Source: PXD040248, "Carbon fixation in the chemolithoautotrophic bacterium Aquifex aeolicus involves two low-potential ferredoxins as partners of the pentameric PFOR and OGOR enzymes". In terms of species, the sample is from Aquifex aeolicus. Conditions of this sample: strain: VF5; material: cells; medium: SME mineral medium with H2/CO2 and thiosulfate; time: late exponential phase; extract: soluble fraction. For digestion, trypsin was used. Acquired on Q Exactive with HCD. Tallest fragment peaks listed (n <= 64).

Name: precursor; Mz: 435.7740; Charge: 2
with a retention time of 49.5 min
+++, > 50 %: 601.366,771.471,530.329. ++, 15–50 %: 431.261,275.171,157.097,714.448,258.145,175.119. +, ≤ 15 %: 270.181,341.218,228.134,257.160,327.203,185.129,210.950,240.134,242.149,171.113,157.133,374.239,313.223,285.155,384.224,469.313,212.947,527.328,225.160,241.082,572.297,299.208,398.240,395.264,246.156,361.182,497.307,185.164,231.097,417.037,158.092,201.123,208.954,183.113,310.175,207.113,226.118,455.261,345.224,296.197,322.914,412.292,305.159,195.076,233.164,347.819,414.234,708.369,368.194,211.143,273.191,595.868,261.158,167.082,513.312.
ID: VGIAVGVQK, probability 99%
Modifications: none; Calculated mass: 869.5335 Da; Mass error: -0.0 ppm; From protein: Phosphoenolpyruvate synthase (ppsA, O67899); Location: 188-196; Species: Aquifex aeolicus
Annotated peaks: y6 (601.366) | y8 (771.471) | y5 (530.329) | y4 (431.261) | y2 (275.171) | b2 (157.097) | y7 (714.448) | y2-17 (258.145) | b3 (270.181) | b4 (341.218) | VQ internal (228.134) | y2-18 (257.160) | AVGV internal (327.203) | IA internal (185.129) | GIA internal (242.149) | GI internal (171.113) | IA-28 internal (157.133) | y3 (374.239) | a4 (313.223) | GVQ internal (285.155) | VGVQ internal (384.224) | a6 (469.313) | b6 (497.307) | y4-17 (414.234)